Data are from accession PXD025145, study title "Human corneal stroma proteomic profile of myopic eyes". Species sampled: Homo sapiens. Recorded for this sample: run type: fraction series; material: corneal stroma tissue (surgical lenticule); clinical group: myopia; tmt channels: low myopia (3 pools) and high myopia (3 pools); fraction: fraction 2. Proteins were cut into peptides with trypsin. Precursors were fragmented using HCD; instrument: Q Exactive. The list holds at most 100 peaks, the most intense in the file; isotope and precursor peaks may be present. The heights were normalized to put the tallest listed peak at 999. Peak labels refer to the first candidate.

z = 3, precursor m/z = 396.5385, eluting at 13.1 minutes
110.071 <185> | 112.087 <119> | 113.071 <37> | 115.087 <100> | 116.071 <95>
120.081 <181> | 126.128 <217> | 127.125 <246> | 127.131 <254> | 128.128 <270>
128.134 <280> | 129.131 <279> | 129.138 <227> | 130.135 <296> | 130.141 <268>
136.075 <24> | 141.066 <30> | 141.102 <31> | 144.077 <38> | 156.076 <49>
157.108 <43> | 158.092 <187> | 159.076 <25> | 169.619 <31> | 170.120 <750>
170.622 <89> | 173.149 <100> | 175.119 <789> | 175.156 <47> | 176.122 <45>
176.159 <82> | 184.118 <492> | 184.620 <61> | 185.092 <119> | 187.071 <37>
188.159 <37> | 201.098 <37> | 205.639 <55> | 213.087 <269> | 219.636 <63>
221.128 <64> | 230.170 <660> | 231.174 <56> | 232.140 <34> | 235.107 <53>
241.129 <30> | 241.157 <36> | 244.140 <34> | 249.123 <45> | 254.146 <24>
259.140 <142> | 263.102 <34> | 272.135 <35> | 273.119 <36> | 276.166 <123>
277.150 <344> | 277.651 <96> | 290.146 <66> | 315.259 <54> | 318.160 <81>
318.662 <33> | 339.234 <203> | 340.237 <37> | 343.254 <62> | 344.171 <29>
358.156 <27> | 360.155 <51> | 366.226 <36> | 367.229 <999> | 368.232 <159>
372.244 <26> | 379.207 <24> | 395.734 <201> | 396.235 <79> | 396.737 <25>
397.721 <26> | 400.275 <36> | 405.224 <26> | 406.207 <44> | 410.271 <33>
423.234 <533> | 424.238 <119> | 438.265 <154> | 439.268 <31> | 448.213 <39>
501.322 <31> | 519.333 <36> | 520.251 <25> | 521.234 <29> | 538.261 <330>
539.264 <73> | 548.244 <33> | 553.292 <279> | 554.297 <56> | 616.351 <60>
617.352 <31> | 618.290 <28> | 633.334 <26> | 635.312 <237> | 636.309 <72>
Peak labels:
H immonium 110.071
R-NH3 immonium 112.087
F immonium 120.081
reporter 126.128
reporter 127.125
reporter 127.131
reporter 128.128
reporter 128.134
reporter 129.131
reporter 129.138
reporter 130.135
reporter 130.141
y1-H2O 157.108
y1-NH3 158.092
int AD-CO 159.076
y1 175.119
y1 13C 176.122
b1^2+ 184.118
b1^2+ 13C 184.620
int DP-CO 185.092
int AD 187.071
int DP 213.087
b2^2+ 219.636
int FT-CO 221.128
cleaved tag 230.170
cleaved tag 13C 231.174
int DF-CO 235.107
int FT 249.123
y2-NH3 259.140
int DF 263.102
y2 276.166
b3^2+ 277.150
b3^2+ 13C 277.651
y5^2+ 318.160
y5^2+ 13C 318.662
a1 339.234
a1 13C 340.237
int PDF 360.155
b1 367.229
b1 13C 368.232
y3-H2O 405.224
y3-NH3 406.207
a2 410.271
y3 423.234
y3 13C 424.238
b2 438.265
b2 13C 439.268
y4-H2O 520.251
y4-NH3 521.234
y4 538.261
y4 13C 539.264
b3 553.292
b3 13C 554.297
y5-NH3 618.290
y5 635.312
Shortlist:
- (+229.16)-HADPDFTR | confident, 99%
Mods: a TMT 6/10/11-plex tag on the N-terminus; Chemical formula: C49[13C]4H79N14[15N]O16; Calculated monoisotopic mass: 1186.5934 Da; Mass error: +0.2 ppm; From protein: Inter-alpha-trypsin inhibitor heavy chain H2 (ITIH2, P19823); Residues: 574-581; Species: Homo sapiens; Order not shown by the fragments: none